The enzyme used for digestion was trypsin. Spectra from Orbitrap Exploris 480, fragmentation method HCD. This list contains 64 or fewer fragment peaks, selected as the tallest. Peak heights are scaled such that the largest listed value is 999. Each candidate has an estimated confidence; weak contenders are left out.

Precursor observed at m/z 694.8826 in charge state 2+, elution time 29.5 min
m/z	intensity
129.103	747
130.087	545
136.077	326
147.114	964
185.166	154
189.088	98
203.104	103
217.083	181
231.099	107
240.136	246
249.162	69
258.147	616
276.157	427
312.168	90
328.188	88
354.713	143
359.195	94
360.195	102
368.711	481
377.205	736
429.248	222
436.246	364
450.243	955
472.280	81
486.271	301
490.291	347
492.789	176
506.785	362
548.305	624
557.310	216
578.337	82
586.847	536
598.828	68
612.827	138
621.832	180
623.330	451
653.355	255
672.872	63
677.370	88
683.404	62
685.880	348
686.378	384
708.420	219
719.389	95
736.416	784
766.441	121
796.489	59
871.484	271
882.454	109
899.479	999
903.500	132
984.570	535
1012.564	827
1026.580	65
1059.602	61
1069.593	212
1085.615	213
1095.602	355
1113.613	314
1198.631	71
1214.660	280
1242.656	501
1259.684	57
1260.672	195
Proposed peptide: SELRHLYLTEK (99%)
Mods: none
Chemical formula: C62H101N17O19
Calculated monoisotopic mass: 1387.7460 Da
Error: +3.4 ppm
Backbone bonds with an ion: 9 of 10
Neutral mass: 1387.751 Da
Stretches of unproven order: S1-E2
Assigned peaks:
147.114: y1
276.157: y2
377.205: y3
490.291: y4
653.355: y5
766.441: y6
903.500: y7
1059.602: y8
586.847: y9++
217.083: b2
486.271: b4
623.330: b5
312.168: b5++
736.416: b6
368.711: b6++
899.479: b7
450.243: b7++
1012.564: b8
506.785: b8++
1113.613: b9
557.310: b9++
1242.656: b10
621.832: b10++
129.103: y1-H2O
130.087: y1-NH3
258.147: y2-H2O
359.195: y3-H2O
472.280: y4-H2O
578.337: y9-NH3++
719.389: b6-NH3
360.195: b6-NH3++
882.454: b7-NH3
1095.602: b9-H2O
548.305: b9-H2O++
612.827: b10-H2O++
189.088: a2
708.420: a6
871.484: a7
984.570: a8
1085.615: a9
1214.660: a10
685.880: precursor-H2O++
686.378: precursor-NH3++
203.104: internal TE-CO
231.099: internal TE
136.077: imm. Y